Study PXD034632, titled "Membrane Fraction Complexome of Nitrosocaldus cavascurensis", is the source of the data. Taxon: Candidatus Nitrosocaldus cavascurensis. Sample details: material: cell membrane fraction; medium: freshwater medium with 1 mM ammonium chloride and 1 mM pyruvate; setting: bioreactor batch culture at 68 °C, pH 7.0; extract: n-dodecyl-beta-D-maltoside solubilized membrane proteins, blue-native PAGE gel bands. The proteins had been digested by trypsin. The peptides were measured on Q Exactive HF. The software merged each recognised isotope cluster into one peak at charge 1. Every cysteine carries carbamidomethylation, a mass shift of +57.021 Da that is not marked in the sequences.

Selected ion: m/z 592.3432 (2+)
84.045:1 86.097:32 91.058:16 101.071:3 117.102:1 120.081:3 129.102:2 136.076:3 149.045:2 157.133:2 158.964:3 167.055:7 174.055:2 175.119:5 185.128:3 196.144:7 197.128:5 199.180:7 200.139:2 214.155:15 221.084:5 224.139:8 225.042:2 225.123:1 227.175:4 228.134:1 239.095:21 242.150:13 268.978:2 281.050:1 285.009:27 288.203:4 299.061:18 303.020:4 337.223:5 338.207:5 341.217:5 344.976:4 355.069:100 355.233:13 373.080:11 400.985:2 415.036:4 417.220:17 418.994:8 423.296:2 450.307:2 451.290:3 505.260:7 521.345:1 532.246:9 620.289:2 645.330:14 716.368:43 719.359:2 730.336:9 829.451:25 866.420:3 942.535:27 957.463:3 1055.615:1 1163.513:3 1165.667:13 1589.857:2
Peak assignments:
175.119  y1
417.220  y4
532.246  y5
645.330  y6
716.368  y7
829.451  y8
942.535  y9
1055.615  y10
242.150  b2
355.233  b3
224.139  b2-H2O
225.123  b2-NH3
337.223  b3-H2O
338.207  b3-NH3
450.307  b4-H2O
451.290  b4-NH3
521.345  b5-H2O
101.071  a1
214.155  a2
157.133  internal-IA-CO
185.128  internal-IA
199.180  internal-LL-CO
227.175  internal-LL
84.045  imm Q-NH3
86.097  imm L/I
Best candidate: QLLIAIDGNAR, probability 99%
Share of listed intensity explained: 45% | Backbone bonds with an ion: 8 of 10 | Source protein: Putative subtilase family protein (NCAV_0189, A0A2K5AP55) | Residues: 1698-1708 | Protein's organism: Candidatus Nitrosocaldus